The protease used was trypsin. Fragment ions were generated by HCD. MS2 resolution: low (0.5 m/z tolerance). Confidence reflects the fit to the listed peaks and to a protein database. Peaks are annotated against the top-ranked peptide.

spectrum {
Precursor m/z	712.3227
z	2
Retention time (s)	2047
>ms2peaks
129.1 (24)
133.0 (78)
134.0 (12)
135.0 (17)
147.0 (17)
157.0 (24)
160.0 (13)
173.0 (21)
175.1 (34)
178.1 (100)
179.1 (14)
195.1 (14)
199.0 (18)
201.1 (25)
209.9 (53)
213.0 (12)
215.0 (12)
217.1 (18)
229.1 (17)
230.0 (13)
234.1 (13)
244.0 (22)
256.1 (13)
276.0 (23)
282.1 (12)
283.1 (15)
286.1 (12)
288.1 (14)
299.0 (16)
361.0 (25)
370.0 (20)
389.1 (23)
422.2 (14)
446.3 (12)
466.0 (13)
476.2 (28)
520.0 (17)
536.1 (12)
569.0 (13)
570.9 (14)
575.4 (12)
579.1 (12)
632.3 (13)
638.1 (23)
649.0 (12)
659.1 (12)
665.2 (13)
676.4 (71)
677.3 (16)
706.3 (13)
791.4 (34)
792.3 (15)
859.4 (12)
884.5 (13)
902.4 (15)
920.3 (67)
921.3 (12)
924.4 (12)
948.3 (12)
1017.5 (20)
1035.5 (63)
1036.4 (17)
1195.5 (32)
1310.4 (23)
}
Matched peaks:
ion	m/z
y_1	175.1
a_2	201.1
b_2	229.1
y_2	288.1
b_3 or y_3	389.1
y_4 or a_4	476.2
y_5	575.4
y_6	676.4
y_6 isotope	677.3
y_7	791.4
y_7 isotope	792.3
y_8	920.3
y_8 isotope	921.3
b_8	948.3
y_9	1035.5
y_9 isotope	1036.4
y_10	1195.5
Candidates, best first:
1) LDC[+57.0215]DEDTVSTIR | 99%
PTMs: carbamidomethylation on C3
Theoretical neutral mass: 1422.6297 Da
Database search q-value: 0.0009
Observed mass: 1422.631 Da
Peptide ends: one end was not made by the enzyme
Residues whose order the peaks leave open: L1-D2, S9-T10